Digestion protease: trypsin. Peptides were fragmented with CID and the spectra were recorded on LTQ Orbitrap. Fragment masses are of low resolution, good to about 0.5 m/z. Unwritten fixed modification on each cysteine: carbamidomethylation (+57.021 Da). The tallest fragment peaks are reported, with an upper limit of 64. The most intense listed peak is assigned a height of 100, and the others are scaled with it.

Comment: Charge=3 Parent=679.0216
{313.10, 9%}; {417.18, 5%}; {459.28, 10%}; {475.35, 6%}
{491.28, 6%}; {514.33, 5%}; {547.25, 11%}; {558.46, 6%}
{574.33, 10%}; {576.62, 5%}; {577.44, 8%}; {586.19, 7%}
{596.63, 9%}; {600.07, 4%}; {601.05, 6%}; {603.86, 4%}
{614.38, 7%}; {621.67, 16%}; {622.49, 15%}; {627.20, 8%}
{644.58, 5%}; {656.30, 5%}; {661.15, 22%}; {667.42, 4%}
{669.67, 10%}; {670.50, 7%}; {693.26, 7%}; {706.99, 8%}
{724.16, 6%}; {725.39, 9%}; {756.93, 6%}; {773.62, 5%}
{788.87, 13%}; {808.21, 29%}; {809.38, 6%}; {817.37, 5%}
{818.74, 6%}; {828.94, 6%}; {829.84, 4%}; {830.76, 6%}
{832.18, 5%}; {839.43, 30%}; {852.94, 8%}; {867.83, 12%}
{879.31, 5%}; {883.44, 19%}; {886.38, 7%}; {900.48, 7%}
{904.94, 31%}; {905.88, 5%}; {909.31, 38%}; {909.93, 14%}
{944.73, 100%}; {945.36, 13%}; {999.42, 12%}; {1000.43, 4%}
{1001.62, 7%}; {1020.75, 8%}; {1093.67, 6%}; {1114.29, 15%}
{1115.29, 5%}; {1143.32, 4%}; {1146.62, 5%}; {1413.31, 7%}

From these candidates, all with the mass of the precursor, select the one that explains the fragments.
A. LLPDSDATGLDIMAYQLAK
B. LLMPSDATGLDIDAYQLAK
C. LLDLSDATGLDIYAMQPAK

B = LLMPSDATGLDIDAYQLAK. How many b and y ions does each candidate match? 5 for A, 12 for B and 8 for C.

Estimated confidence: confident, 99%
Assignments:
  944.73 b18^2
  909.31 b17^2
  904.94 y17^2
  839.43 y16^2
  808.21 y7
  1114.29 b11
  788.87 b15^2
  999.42 b10
  459.28 y4
  313.10 y3-18
  852.94 b16^2
  900.48 b17-18^2
  693.26 y6
  886.38 b9
  614.38 b12^2
  491.28 b10-18^2
  809.38 y7 13C
  1115.29 b11 13C
  603.86 y11^2
  1000.43 b10 13C